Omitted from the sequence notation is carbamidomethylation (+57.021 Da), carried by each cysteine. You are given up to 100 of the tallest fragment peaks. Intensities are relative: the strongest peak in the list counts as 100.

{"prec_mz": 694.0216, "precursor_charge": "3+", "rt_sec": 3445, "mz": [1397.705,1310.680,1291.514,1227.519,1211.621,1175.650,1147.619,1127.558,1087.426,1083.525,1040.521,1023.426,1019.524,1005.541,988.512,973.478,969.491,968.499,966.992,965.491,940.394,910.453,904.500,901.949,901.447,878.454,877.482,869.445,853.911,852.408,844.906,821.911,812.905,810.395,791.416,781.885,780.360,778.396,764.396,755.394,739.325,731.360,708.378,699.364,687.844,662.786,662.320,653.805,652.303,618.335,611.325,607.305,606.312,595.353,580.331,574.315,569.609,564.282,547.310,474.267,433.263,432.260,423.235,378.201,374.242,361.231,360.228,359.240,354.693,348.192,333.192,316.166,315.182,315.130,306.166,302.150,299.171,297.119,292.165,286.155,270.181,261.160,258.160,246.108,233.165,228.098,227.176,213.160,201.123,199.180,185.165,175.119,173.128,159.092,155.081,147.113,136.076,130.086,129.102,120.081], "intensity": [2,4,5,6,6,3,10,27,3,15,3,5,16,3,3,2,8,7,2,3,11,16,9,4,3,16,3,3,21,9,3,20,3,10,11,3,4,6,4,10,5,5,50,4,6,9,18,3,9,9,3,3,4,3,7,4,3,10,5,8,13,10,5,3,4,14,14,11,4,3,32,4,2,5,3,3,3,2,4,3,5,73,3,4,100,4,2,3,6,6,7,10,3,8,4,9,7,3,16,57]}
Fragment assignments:
120.081	immonium F
136.076	immonium Y
173.128	internal LS-CO
175.119	y1
199.180	internal LL-CO
201.123	internal LS
227.176	internal LL
228.098	internal SGT-H2O
233.165	a2
246.108	internal SGT
261.160	b2
292.165	internal YK
306.166	y5++
354.693	y6++
359.240	y3
374.242	b3
474.267	y4
569.609	y15+++
574.315	y10-CH4SO++
606.312	y10++
607.305	y16+++
611.325	y5
687.844	y11++
699.364	y12-CH4SO++
708.378	y6
731.360	y12++
778.396	y14-CH4SO++
781.885	y13++
791.416	y7-CH4SO
810.395	y14++
821.911	y15-CH4SO++
844.906	y15-H2O++
852.408	b15-H2O++
853.911	y15++
869.445	b8
878.454	y16-CH4SO++
901.447	y16-H2O++
901.949	y16-H2O++ iso1
904.500	y8-CH4SO
910.453	y16++
966.992	y17++
968.499	y8
1019.524	y9-CH4SO
1083.525	y9
1147.619	y10-CH4SO
1211.621	y10
1310.680	y11-CH4SO
Match: FLLSGTSYKDLM[Oxidation]PHDLAR
How sure: near certain, 99%
Modifications: oxidation on M12; Formula: C93H146N24O28S; Monoisotopic mass: 2079.0459 Da; Share of listed intensity explained: 62%; Bonds covered: 15 of 17; Protein match: Trifunctional enzyme subunit beta, mitochondrial (HADHB, P55084); Protein positions: 64-81; Species: Homo sapiens; Precursor neutral mass: 2079.043 Da; Stretches of unproven order: L11-M12, L16-A17

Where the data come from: Sample origin: Homo sapiens. Conditions of this sample: clinical group: histologically normal; time: fetal; material: gut; extract: basic reversed-phase peptide fractionation; method: basic reversed-phase fractionation, LTQ Orbitrap Elite; fraction: 03. Fragmentation method: HCD.